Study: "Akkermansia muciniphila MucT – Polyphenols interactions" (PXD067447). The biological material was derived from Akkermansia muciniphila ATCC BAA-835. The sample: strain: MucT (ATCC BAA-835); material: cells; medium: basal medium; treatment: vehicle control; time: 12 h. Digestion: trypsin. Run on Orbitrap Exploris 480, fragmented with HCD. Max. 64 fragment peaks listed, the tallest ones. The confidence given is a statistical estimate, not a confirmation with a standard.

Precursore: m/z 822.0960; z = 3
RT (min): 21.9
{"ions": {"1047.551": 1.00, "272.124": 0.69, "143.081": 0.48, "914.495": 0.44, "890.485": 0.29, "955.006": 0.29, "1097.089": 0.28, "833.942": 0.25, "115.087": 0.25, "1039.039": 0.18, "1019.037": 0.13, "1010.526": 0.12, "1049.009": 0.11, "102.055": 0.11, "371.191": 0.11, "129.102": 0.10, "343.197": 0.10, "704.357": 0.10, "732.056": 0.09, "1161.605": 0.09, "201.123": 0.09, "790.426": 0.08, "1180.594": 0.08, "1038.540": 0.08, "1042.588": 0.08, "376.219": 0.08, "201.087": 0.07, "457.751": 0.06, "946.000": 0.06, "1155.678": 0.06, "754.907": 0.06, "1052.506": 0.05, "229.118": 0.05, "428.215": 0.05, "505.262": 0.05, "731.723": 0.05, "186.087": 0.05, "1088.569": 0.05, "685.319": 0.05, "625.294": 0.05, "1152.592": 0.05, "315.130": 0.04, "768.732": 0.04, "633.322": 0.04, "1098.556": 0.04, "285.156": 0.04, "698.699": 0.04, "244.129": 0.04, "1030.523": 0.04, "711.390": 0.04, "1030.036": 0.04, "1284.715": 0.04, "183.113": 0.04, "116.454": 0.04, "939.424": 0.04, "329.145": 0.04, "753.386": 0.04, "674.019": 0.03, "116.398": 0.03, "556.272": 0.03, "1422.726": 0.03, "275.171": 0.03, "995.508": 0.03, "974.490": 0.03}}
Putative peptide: AAEVGQELSASHELKPIAQETQK (prob. 0.99)
Formula: C105H174N30O38; Theoretical neutral mass: 2463.2605 Da; Precursor error: +2.3 ppm; Cleavages seen: 19 of 22; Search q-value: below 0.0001; From protein: Uncharacterized protein (Amuc_1099, B2UR40); Precursor neutral mass: 2463.266 Da; Order taken from the database: P16-I17, Q22-K23
Assignments: 275.171 = y2 | 376.219 = y3 | 505.262 = y4 | 633.322 = y5 | 704.357 = y6 | 914.495 = y8 | 457.751 = y8++ | 1042.588 = y9 | 1155.678 = y10 | 1284.715 = y11 | 711.390 = y12++ | 754.907 = y13++ | 790.426 = y14++ | 833.942 = y15++ | 890.485 = y16++ | 955.006 = y17++ | 1019.037 = y18++ | 1047.551 = y19++ | 1097.089 = y20++ | 731.723 = y20+++ | 1161.605 = y21++ | 143.081 = b2 | 272.124 = b3 | 371.191 = b4 | 428.215 = b5 | 556.272 = b6 | 685.319 = b7 | 129.102 = y1-H2O | 946.000 = y17-H2O++ | 1010.526 = y18-NH3++ | 1038.540 = y19-H2O++ | 1039.039 = y19-NH3++ | 1088.569 = y20-NH3++ | 1152.592 = y21-H2O++ | 115.087 = a2 | 244.129 = a3 | 343.197 = a4 | 183.113 = int. LS-H2O | 186.087 = int. GQ | 201.087 = int. AE | 201.123 = int. LS | 229.118 = int. EV | 285.156 = int. VGQ | 315.130 = int. GQE | 329.145 = int. AQE | 102.055 = imm E | 732.056 = y20+++ iso1